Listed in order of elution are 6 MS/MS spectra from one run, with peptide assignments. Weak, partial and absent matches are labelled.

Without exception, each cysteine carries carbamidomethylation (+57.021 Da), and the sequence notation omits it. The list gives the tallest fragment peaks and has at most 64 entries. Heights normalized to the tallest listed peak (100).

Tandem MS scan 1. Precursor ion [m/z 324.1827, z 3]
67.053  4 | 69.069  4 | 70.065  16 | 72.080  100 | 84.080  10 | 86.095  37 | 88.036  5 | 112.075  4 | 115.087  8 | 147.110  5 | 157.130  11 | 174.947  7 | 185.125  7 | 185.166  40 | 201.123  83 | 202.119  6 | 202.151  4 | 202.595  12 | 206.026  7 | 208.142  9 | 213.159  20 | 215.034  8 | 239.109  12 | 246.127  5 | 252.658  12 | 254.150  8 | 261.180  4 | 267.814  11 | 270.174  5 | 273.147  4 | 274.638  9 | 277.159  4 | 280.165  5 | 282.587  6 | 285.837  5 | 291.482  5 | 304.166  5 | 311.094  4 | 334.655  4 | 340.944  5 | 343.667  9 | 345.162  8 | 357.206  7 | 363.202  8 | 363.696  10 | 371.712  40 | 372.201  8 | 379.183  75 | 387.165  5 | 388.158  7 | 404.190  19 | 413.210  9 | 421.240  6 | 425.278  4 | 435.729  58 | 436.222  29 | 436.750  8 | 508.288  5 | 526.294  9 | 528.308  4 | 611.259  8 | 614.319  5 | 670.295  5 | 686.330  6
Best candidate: DLKPLNDR, 0.80
Neutral mass: 969.526 Da
Marked peaks:
201.123  a2
371.712  y6(2+)
86.095  immonium L/I
404.190  y3
70.065  immonium P
202.595  y3(2+)
84.080  immonium K-NH3
363.202  y6-NH3(2+)
357.206  b3
614.319  y5
285.837  y7(3+)
387.165  y3-NH3

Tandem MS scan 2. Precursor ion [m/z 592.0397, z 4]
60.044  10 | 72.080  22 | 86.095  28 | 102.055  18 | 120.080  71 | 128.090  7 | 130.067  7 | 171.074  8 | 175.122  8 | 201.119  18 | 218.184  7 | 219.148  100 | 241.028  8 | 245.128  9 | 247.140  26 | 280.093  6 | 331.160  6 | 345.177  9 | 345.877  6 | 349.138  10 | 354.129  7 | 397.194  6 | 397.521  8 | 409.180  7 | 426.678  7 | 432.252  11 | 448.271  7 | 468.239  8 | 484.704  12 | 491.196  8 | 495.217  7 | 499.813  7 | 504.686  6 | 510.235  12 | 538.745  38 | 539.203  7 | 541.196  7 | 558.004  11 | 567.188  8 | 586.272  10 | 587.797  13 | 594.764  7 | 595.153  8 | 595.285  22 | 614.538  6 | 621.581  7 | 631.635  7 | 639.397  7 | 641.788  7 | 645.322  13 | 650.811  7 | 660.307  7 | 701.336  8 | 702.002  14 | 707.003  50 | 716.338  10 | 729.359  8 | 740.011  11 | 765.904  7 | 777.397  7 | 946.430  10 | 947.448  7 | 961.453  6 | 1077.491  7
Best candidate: FVDISKEDLELGDEDEVKER, 0.90
Mods: none
Bonds covered: 7 of 19
Neutral mass: 2364.130 Da
Marked peaks:
219.148  a2
120.080  immonium F
707.003  y18(3+)
538.745  y9(2+)
86.095  immonium L/I
247.140  b2
595.285  y10(2+)
72.080  immonium V
102.055  immonium E
645.322  b11(2+)
510.235  y8(2+)
432.252  y3
586.272  y10-H2O(2+)
60.044  immonium S
716.338  y12(2+)
345.177  internal SKE
175.122  y1
650.811  y11-H2O(2+)
397.194  y10(3+)

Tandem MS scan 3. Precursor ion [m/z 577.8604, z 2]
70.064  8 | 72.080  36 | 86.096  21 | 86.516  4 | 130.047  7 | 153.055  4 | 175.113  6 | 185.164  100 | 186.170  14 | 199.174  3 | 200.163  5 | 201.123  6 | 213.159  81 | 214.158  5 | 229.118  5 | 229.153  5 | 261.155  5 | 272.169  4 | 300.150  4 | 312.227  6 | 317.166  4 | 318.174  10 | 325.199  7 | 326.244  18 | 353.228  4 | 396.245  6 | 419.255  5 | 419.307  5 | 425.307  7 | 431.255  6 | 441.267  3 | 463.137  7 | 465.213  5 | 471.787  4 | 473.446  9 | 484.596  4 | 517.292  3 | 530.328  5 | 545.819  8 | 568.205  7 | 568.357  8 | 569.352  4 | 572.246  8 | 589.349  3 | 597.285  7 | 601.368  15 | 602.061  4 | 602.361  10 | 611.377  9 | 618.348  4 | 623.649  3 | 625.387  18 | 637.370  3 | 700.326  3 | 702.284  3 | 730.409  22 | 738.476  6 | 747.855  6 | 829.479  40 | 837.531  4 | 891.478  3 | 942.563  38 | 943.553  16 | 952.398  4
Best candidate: VIIVEAVIGNK, 0.99
Mods: none
Bonds covered: 8 of 10
Neutral mass: 1153.706 Da
Marked peaks:
185.164  a2
213.159  b2
829.479  y8
942.563  y9
72.080  immonium V
730.409  y7
86.096  immonium L/I
326.244  b3
625.387  b6
601.368  y6
186.170  a2 iso1
318.174  y3
425.307  b4
201.123  internal VE-CO
431.255  y4
261.155  y2
530.328  y5
229.118  internal VE
471.787  y9(2+)
569.352  prec-NH3(2+)
837.531  b8

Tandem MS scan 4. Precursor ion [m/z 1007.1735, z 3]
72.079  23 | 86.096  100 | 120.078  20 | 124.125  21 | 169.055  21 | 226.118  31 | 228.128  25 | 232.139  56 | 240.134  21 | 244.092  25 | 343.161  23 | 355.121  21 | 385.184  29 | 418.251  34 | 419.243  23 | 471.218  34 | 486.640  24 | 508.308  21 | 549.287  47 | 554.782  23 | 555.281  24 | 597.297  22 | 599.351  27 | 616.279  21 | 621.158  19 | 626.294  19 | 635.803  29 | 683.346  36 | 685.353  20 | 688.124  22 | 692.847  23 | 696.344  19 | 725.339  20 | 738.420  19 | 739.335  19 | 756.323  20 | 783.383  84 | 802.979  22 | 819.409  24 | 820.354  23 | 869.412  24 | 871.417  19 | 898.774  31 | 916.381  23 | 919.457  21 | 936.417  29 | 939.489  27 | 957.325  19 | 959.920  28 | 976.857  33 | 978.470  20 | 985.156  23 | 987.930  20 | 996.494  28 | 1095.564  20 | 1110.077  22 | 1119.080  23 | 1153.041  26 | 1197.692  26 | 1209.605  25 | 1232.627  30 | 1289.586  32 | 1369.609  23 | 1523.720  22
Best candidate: QVDQPGMIGTVGSILGQENVNVSFMSVGR, 0.90
Mods: none
Bonds covered: 12 of 28
Neutral mass: 3018.499 Da
Marked peaks:
86.096  immonium L/I
783.383  y7
232.139  y2
549.287  y5
471.218  b4
996.494  y9
1209.605  y11
869.412  b8
72.079  immonium V
343.161  b3
1523.720  y14
725.339  y13-NH3(2+)
756.323  b7
120.078  immonium F
1095.564  y10
978.470  y9-H2O
696.344  y6

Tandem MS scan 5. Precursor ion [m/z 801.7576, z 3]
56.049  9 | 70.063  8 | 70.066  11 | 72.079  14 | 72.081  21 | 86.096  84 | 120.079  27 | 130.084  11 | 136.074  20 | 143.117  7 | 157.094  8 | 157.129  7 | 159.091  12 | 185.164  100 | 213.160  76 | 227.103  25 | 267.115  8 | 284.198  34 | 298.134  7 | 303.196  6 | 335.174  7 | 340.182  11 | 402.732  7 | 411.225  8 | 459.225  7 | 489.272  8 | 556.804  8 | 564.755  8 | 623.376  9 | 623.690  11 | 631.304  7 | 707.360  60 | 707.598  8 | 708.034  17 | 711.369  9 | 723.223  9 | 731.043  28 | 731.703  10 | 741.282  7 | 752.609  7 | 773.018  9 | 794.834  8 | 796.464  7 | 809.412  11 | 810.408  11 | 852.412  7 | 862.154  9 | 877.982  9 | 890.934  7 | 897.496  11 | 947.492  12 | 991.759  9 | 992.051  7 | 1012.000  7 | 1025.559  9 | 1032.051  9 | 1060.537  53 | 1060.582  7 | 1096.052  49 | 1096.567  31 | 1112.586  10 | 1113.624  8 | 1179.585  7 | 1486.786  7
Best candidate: IVAPELYMAFGVSGAIQHLAGMK, 0.99
Mods: none
Bonds covered: 11 of 22
Neutral mass: 2402.251 Da
Marked peaks:
185.164  a2
86.096  immonium L/I
213.160  b2
707.360  y20(3+)
1060.537  y20(2+)
1096.052  y21(2+)
284.198  b3
731.043  y21(3+)
120.079  immonium F
227.103  internal PE
72.081  immonium V
136.074  immonium Y
947.492  y18(2+)
130.084  y1-NH3
897.496  y8
70.066  immonium P
809.412  y16(2+)
1112.586  y11
1025.559  y10
623.376  b6
411.225  internal APEL
556.804  y11(2+)
1012.000  y19(2+)
1486.786  y15
335.174  y3
890.934  y17(2+)

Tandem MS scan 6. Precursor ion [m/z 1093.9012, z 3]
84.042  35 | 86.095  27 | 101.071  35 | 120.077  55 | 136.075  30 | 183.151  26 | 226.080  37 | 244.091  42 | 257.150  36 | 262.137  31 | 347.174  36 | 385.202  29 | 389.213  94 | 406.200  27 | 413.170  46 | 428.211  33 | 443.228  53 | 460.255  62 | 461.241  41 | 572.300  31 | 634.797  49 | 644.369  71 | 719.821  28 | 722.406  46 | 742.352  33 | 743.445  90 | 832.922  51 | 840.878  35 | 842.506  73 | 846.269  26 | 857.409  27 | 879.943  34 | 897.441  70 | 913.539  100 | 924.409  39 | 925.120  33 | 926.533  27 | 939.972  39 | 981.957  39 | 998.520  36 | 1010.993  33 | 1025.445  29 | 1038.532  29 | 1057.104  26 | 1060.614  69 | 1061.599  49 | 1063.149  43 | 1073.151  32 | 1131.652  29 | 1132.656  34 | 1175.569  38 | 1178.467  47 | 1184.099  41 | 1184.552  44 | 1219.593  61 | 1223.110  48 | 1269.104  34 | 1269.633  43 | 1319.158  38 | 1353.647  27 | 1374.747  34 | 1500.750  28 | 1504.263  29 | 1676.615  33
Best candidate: AISHAGLEAFQIDFYEINEAFAVVALANQK, 0.90
Mods: none
Bonds covered: 10 of 29
Neutral mass: 3278.682 Da
Marked peaks:
913.539  y9
389.213  y3
743.445  y7
842.506  y8
644.369  y6
1060.614  y10
460.255  y4
1219.593  b22(2+)
443.228  y4-NH3
461.241  internal LEAF
1175.569  b21-NH3(2+)
347.174  internal AFQ
101.071  immonium Q
1374.747  y13
1269.104  b23(2+)
1132.656  y11 iso1
428.211  internal INEA
742.352  b14-NH3(2+)
136.075  immonium Y
1131.652  y11
1500.750  b14
86.095  immonium L/I
406.200  internal YEI

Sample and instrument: Source organism: Morus alba. Recorded for this sample: material: suspension culture cells; extract: total protein, phenol extraction, tryptic digest; time: 72 h. Proteolysis: trypsin. Peptides were fragmented with CID and the spectra were recorded on 6550 iFunnel Q-TOF LC/MS.